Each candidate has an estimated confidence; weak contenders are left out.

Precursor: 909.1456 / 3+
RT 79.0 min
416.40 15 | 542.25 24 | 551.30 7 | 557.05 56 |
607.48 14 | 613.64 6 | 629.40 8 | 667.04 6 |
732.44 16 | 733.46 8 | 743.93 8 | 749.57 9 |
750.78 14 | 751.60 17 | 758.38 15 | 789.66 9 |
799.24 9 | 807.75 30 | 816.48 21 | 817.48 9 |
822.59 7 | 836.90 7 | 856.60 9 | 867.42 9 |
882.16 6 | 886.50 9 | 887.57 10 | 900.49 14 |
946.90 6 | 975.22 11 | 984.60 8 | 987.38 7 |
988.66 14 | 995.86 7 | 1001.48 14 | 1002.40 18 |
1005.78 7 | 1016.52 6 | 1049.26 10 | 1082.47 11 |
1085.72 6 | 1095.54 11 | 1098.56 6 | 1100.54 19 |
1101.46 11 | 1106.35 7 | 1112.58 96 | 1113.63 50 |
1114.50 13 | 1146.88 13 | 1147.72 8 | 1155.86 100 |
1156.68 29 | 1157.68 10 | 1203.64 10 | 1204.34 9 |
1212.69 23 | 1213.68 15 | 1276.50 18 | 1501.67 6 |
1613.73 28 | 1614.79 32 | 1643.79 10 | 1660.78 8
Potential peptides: {"[Acetyl]-SMNK[TMT6plex]GPTLLDGDLPEQENVLQR": 0.99}
Modifications: acetylation on the N-terminus and a TMT 6/10/11-plex tag on K4
Chemical formula: C113[13C]4H194N31[15N]O40S
Theoretical neutral mass: 2724.3955 Da
Share of listed intensity explained: 59%
From protein: Perilipin-1 (Plin1, Q8CGN5)
Location: 2-23
Taxon: Mus musculus
Fragment ions: [(1155.86, "b19++"), (1112.58, "y9"), (557.05, "y9++"), (1113.63, "y9 M+1"), (1614.79, "b13 M+1"), (807.75, "b13++"), (1613.73, "b13"), (1100.54, "b8"), (1276.50, "b21++"), (732.44, "b4"), (416.40, "y3"), (758.38, "y6"), (750.78, "b12++"), (607.48, "b9++"), (988.66, "y18-H2O++"), (1101.46, "b8 M+1"), (1095.54, "y9-NH3"), (1049.26, "b17++"), (886.50, "y7 or b6"), (733.46, "b4 M+1"), (629.40, "y5"), (984.60, "b16++"), (987.38, "b7"), (822.59, "y20+++"), (1106.35, "b18++")]

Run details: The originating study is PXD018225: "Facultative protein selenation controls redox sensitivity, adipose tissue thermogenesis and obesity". The biological material was derived from Mus musculus. The protease used was trypsin. Instrument: LTQ Orbitrap Velos, CID. Fragment m/z values are accurate only to about 0.5.